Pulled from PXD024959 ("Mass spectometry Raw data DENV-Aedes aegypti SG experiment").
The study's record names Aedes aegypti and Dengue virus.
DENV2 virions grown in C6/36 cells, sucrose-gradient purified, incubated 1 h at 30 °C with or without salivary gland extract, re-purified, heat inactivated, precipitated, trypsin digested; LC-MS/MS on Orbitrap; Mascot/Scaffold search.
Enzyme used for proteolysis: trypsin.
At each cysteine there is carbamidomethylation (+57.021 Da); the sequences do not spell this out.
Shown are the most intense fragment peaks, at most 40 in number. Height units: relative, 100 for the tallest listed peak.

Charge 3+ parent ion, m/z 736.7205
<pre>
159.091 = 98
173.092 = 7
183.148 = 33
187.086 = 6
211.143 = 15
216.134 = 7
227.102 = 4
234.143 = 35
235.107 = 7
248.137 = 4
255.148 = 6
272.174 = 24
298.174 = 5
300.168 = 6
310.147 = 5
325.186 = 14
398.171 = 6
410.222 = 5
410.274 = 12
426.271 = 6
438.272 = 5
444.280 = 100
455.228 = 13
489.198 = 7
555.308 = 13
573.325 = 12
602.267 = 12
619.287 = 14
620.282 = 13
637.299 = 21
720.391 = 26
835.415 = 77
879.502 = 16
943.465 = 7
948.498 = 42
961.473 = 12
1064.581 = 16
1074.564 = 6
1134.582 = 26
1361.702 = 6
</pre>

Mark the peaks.
234.143 is y2, 444.280 is y4, 573.325 is y5, 720.391 is y6, 835.415 is y7, 948.498 is y8, 1134.582 is y9, 1361.702 is y12, 637.299 is b5, 961.473 is b9, 1074.564 is b10, 216.134 is y2-H2O, 426.271 is y4-H2O, 555.308 is y5-H2O, 619.287 is b5-H2O, 943.465 is b9-H2O, 248.137 is a2, 183.148 is int(PL-CO), 211.143 is int(PL), 227.102 is int(EP), 272.174 is int(IW-CO), 298.174 is int(PIS), 300.168 is int(IW), 325.186 is int(PLGG), 438.272 is int(PLGGI), 489.198 is int(DFEP), 159.091 is immonium W

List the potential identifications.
{"QFLTM[Oxidation]PLGGIWLDFEPISK": "high"}